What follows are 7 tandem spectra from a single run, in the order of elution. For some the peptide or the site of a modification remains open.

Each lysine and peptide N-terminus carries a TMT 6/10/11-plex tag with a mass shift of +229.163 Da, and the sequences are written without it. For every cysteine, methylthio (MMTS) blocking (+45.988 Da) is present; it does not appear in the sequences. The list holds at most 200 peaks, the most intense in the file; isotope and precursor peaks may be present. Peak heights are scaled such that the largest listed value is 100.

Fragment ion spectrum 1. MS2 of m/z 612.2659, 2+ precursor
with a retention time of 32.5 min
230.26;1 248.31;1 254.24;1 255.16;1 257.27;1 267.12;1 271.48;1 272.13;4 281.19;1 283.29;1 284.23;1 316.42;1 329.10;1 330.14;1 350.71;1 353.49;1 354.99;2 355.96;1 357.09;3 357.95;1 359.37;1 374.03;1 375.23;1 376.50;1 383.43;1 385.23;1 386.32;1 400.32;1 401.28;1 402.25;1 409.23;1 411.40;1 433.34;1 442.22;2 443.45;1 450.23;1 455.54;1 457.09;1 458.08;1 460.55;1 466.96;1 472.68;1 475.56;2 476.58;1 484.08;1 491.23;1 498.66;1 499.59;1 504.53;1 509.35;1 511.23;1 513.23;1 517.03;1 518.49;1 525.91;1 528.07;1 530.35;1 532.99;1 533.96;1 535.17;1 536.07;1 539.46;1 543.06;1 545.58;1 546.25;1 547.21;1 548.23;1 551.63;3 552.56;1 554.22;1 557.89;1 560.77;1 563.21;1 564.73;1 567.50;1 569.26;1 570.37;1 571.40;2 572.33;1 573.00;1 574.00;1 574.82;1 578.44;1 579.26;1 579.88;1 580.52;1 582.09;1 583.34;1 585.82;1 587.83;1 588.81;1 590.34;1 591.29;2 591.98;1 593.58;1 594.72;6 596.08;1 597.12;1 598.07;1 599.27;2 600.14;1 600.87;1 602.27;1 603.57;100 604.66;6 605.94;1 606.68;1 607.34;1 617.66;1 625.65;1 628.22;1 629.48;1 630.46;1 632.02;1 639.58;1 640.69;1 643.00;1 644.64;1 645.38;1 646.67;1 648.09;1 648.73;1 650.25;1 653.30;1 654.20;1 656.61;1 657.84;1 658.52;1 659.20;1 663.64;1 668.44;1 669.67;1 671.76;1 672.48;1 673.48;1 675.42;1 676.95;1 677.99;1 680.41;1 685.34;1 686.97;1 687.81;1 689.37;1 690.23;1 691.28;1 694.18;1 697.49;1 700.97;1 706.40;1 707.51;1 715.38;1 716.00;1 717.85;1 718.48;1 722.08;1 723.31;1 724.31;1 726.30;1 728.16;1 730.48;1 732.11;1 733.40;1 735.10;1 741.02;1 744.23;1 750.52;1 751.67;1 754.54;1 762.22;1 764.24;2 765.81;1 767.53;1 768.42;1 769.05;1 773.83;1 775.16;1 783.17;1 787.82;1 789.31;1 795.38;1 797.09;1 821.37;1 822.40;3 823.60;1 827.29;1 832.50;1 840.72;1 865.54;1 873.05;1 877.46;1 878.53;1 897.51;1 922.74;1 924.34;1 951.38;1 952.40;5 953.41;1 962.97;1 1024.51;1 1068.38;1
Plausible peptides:
* ECGEEEPR (0.85)
Modifications: only the fixed ones
Mass error: +0.9 ppm
Share of listed intensity explained: 50%
Organism: Homo sapiens
Stretches of unproven order: E1-E6, P7-R8
Interpreted peaks: precursor-H2O 2+ at 603.57, b6 at 952.40, y2 at 272.13, b6 iso1 at 953.41

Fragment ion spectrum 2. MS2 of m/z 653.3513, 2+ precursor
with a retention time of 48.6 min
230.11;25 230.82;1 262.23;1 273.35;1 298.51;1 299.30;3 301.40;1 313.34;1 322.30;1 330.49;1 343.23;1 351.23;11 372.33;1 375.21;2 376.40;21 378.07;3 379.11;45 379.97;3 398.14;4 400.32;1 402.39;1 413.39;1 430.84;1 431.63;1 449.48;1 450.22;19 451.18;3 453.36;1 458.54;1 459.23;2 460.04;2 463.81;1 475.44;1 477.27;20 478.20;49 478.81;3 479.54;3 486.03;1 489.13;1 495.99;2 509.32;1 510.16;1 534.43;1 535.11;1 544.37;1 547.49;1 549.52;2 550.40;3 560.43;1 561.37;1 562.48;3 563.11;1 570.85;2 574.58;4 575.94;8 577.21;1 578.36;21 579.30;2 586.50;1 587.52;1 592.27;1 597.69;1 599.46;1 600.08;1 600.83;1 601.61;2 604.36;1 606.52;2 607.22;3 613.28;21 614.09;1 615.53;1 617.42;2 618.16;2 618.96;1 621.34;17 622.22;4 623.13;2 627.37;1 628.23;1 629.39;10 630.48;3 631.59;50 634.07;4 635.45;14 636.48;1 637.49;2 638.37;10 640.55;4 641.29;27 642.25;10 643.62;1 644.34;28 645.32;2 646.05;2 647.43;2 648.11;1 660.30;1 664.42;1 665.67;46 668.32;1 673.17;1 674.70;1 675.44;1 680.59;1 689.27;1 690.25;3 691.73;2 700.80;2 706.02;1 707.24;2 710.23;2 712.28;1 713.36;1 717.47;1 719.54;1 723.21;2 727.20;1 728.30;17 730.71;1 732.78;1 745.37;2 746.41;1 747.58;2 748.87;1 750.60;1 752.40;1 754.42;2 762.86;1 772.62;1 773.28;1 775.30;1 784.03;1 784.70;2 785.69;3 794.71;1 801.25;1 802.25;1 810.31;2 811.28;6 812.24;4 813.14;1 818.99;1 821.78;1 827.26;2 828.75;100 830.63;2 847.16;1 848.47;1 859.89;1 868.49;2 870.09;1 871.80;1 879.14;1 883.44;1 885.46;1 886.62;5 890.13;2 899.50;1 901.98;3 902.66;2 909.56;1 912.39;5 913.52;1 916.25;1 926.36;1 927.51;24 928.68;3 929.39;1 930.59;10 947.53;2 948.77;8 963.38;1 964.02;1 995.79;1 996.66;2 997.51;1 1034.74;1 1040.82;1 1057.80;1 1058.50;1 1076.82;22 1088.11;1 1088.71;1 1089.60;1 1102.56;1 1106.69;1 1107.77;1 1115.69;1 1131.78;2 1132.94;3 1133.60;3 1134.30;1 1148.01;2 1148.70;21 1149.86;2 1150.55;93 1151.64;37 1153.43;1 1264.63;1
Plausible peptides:
* CVYSTTK (0.99)
Modifications: only the fixed ones
Mass error: +0.5 ppm
Share of listed intensity explained: 31%
Organism: Homo sapiens
Stretches of unproven order: none
Interpreted peaks: b2 at 478.20, b1 at 379.11, precursor-H2O 2+ at 644.34, b3 at 641.29, y6 at 927.51, y1 at 376.40, y3 at 578.36, a3 at 613.28, y2 at 477.27, a2 at 450.22, b4 at 728.30, a1 at 351.23, b3 iso1 at 642.25, b6-H2O at 912.39, y6 iso1 at 928.68, b1 iso1 at 379.97, y4-H2O at 647.43, y3 iso1 at 579.30, b6-H2O iso1 at 913.52

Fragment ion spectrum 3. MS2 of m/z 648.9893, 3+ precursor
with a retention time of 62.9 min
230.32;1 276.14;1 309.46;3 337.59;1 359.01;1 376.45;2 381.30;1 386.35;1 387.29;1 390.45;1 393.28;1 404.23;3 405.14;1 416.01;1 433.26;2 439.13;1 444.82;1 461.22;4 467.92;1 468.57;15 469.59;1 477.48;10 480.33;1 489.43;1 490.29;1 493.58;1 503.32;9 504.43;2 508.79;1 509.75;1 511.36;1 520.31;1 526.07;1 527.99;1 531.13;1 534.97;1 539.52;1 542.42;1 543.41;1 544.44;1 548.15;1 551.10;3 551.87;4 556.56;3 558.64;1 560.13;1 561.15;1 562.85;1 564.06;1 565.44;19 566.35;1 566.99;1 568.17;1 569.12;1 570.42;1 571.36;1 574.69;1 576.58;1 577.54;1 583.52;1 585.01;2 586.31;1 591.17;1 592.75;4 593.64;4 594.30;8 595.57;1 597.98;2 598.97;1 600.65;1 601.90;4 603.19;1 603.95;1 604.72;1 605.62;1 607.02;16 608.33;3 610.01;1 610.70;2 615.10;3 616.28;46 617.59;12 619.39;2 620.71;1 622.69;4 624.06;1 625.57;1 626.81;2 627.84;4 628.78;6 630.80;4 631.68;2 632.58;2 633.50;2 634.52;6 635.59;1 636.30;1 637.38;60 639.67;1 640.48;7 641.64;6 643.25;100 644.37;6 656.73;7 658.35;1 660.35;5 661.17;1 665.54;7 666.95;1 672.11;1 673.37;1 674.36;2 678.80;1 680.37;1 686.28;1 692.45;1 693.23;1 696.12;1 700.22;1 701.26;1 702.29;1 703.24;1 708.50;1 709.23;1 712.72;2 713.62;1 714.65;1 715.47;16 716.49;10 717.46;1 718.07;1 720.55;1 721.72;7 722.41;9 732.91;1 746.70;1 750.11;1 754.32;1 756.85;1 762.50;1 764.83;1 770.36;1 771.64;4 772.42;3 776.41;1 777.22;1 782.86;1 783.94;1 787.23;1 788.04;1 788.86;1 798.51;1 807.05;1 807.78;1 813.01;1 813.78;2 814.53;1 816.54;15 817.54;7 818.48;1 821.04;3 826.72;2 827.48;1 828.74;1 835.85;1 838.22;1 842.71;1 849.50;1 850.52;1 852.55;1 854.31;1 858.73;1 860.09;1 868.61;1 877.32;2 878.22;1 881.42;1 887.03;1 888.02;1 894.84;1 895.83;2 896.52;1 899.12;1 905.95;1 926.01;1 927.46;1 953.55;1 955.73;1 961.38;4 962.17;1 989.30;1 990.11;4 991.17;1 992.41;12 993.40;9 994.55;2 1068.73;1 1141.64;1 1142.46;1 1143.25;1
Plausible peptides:
* YSFCTDHTVLVQTR (0.99)
Modifications: only the fixed ones
Mass error: +1.2 ppm
Share of listed intensity explained: 40%
Organism: Homo sapiens
Stretches of unproven order: Y1-T5, Q12-R14
Interpreted peaks: precursor-H2O 3+ at 643.25, b7 2+ at 565.44, b8-H2O 2+ at 607.02, y6 at 715.47, y8-H2O 2+ at 468.57, y7 at 816.54, b6 at 992.41, y8 2+ at 477.48, y6 iso1 at 716.49, b6 iso1 at 993.40, y4 at 503.32, y7 iso1 at 817.54, b9 2+ at 665.54, y3 at 404.23, b5 at 877.32, y4 iso1 at 504.43, b5 iso1 at 878.22, y3 iso1 at 405.14

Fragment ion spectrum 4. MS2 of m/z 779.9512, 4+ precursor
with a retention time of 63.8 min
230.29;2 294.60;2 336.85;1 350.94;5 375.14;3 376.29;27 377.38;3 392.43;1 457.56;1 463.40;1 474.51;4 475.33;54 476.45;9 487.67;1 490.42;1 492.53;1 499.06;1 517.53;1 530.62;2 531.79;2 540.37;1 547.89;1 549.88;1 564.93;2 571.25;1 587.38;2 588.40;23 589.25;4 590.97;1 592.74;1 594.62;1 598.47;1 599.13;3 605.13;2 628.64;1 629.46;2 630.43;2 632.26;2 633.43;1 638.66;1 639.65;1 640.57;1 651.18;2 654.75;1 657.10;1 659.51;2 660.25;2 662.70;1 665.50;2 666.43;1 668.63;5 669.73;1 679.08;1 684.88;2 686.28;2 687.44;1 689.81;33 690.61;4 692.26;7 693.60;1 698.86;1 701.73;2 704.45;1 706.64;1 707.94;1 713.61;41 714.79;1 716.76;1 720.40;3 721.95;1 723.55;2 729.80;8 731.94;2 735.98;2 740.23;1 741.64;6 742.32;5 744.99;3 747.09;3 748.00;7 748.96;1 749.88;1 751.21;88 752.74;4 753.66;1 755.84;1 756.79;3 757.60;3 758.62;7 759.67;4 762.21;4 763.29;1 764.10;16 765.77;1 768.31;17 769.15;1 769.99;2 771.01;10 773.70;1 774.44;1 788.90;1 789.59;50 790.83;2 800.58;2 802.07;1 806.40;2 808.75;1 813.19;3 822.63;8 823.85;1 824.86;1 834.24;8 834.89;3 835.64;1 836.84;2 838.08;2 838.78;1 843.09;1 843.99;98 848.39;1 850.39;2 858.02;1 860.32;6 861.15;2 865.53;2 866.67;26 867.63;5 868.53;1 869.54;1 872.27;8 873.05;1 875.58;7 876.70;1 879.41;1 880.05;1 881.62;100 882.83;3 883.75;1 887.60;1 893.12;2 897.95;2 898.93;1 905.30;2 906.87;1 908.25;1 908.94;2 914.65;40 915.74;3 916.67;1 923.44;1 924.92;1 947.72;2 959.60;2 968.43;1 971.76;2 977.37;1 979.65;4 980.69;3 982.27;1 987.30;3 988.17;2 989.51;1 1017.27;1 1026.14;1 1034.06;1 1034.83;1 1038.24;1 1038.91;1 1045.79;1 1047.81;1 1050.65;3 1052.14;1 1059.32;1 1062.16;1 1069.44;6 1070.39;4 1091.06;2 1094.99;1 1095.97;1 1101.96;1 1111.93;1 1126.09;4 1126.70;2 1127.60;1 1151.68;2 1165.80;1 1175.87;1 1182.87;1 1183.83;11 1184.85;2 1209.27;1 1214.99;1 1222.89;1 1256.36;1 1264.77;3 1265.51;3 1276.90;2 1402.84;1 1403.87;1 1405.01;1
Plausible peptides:
* KIPYKGGNTM[Oxidation]TGDAIDYLVK (0.99)
Modifications: oxidation on M10
Mass error: -0.2 ppm
Share of listed intensity explained: 52%
Organism: Homo sapiens
Stretches of unproven order: K1-K5, G6-D13
Interpreted peaks: b18 3+ at 881.62, b15 3+ at 751.21, y2 at 475.33, b16 3+ at 789.59, b14 3+ at 713.61, b19 3+ at 914.65, b13 3+ at 689.81, y1 at 376.29, y5 at 866.67, y3 at 588.40, b16 2+ at 1183.83, y2 iso1 at 476.45, y5 iso1 at 867.63, y3 iso1 at 589.25, b15 2+ at 1126.09, y6 at 979.65, y7 at 1050.65, y1 iso1 at 377.38, b5 2+ at 659.51

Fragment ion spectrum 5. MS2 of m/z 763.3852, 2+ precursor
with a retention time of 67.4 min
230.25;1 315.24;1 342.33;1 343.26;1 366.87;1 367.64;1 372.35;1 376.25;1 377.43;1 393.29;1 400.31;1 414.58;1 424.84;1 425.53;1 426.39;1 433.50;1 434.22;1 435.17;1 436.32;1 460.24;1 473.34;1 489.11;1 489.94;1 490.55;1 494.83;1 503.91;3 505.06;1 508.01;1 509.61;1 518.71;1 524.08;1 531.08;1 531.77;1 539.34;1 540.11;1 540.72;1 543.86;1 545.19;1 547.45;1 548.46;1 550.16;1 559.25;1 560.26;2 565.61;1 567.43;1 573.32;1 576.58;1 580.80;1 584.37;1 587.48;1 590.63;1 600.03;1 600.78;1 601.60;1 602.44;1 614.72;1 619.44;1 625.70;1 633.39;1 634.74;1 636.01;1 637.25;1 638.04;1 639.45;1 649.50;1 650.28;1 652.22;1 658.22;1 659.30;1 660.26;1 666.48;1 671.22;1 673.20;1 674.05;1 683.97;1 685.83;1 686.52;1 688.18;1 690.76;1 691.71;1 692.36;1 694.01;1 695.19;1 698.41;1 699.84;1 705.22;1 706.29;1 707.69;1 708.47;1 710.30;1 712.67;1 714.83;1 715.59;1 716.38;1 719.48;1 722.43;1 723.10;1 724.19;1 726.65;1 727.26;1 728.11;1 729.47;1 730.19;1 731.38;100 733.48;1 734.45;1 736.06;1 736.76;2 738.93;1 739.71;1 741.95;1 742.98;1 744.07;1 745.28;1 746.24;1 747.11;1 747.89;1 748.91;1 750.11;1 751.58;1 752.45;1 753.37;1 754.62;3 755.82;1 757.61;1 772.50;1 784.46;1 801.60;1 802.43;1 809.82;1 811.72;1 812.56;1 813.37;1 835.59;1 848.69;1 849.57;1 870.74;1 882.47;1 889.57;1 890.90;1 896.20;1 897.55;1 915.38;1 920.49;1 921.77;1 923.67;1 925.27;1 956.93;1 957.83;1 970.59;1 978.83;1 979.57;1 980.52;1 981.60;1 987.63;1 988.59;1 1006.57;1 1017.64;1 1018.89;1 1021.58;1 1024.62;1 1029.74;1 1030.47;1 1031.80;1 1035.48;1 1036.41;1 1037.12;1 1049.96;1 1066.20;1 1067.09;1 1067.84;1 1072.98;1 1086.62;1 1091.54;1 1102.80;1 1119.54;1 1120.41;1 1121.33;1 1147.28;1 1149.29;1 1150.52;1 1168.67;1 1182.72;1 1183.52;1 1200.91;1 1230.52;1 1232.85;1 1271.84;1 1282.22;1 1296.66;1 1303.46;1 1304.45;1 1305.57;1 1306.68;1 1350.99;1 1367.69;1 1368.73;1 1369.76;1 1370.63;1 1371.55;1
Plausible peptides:
* LM[Oxidation]FSNCYK (0.60)
Interpreted peaks: precursor-H2O 2+ at 754.62

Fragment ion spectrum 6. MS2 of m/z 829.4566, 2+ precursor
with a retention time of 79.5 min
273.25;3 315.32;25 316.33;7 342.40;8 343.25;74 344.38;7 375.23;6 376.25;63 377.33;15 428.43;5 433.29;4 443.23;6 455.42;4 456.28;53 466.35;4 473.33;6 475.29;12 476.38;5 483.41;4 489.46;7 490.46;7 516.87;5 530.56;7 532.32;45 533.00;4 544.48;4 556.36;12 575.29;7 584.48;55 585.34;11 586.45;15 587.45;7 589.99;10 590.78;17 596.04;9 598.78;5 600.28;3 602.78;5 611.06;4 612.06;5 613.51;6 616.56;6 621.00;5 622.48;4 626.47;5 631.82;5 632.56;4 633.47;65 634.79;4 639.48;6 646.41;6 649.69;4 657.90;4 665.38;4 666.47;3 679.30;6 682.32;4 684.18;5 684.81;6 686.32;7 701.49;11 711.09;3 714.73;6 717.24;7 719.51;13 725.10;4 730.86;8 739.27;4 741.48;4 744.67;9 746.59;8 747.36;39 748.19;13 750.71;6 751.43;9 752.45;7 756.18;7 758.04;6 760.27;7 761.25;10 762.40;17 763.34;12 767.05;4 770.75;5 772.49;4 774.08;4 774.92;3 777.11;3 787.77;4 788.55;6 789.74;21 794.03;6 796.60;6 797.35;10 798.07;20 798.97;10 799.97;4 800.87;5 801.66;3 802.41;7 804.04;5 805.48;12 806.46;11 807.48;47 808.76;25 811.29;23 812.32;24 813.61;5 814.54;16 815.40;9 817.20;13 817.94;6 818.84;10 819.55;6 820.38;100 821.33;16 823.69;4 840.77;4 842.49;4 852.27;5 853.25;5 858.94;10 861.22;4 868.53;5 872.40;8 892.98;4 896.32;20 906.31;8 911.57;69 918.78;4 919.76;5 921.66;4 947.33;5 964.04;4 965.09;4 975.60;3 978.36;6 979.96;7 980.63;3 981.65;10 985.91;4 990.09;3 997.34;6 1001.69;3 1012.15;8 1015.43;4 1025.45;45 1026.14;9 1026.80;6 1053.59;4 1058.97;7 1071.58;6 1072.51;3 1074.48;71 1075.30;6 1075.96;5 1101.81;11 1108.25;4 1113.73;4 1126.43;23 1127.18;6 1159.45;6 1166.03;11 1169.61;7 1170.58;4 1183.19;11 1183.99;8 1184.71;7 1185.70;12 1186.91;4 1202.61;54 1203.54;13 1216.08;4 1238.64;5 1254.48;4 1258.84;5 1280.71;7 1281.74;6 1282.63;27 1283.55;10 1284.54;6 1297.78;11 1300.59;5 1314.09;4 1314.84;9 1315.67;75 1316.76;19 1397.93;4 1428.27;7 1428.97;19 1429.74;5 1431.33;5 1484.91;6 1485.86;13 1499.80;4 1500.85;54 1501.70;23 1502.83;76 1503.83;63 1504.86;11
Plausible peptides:
* LLQYCETGVK (0.99)
Modifications: only the fixed ones
Mass error: +0.1 ppm
Share of listed intensity explained: 43%
Organism: Homo sapiens
Stretches of unproven order: none
Interpreted peaks: precursor-H2O 2+ at 820.38, y9 at 1315.67, b1 at 343.25, y7 at 1074.48, y6 at 911.57, y4 at 633.47, y1 at 376.25, b3 at 584.48, y8 at 1202.61, b2 at 456.28, b6 at 1025.45, y3 at 532.32, b4 at 747.36, b9 at 1282.63, a1 at 315.32, b7 at 1126.43, b5 at 896.32, y9 iso1 at 1316.76, y5 at 762.40, y1 iso1 at 377.33, y8 iso1 at 1203.54, b4 iso1 at 748.19, a4 at 719.51, y2 at 475.29, a3 at 556.36, b3 iso1 at 585.34, b9 iso1 at 1283.55, y7 iso1 at 1075.30, a2 at 428.43

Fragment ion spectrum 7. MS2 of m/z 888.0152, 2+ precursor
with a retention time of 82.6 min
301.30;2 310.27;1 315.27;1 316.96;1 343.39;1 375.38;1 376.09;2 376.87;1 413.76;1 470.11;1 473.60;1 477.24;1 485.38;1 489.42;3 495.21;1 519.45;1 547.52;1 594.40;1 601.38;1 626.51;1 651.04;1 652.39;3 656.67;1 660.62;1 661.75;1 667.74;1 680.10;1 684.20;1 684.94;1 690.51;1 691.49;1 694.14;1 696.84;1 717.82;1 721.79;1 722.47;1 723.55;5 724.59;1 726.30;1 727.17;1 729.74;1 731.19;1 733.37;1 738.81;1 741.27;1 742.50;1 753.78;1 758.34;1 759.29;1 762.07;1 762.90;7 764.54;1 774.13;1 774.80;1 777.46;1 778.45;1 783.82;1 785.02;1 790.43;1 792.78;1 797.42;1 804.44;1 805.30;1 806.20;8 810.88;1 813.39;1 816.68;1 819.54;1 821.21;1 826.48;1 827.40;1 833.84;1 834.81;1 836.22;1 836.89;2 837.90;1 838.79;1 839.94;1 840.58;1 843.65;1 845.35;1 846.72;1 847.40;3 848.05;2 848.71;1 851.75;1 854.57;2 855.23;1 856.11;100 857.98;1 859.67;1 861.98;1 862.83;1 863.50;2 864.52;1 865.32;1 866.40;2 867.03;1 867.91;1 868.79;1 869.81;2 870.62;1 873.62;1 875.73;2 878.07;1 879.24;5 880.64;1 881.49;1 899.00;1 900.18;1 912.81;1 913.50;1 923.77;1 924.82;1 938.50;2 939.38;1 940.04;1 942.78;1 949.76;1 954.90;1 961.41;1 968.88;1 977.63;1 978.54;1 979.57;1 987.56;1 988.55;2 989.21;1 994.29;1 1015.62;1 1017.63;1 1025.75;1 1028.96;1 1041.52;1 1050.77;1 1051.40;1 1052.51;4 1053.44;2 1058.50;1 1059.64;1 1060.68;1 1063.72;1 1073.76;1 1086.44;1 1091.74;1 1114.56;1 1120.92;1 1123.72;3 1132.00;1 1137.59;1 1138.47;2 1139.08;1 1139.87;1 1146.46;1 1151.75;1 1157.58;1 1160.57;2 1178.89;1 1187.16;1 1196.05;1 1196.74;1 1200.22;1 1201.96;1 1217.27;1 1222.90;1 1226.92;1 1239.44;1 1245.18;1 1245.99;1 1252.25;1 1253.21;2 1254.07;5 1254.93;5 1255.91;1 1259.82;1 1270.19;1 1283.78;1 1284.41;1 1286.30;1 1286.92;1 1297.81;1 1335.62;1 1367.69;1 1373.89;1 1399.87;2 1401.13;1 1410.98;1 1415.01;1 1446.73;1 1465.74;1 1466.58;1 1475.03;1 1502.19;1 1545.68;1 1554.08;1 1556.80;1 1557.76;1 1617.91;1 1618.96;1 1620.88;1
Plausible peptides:
* ATM[Oxidation]YNLLAYIK (0.90)
Modifications: oxidation on M3
Mass error: +3.0 ppm
Share of listed intensity explained: 10%
Organism: Homo sapiens
Stretches of unproven order: A1-L7
Interpreted peaks: precursor-H2O 2+ at 879.24, y4 at 723.55, b7 at 1052.51, y3 at 652.39, y2 at 489.42, b8 at 1123.72, b10 at 1399.87, b7 iso1 at 1053.44, y4 iso1 at 724.59

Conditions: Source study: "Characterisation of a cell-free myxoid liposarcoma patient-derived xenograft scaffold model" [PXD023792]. Sample from Homo sapiens. Decellularised scaffolds were homogenised, lysed in SDS/TEAB, reduced, alkylated (MMTS) and trypsin-digested by FASP, then TMT-labelled and analysed by LC-MS/MS on an Orbitrap Fusion. The proteins had been digested by trypsin. The fragmentation method was CID, and the measurements were made on Orbitrap Fusion. The fragment scans are low resolution (about ±0.5 m/z).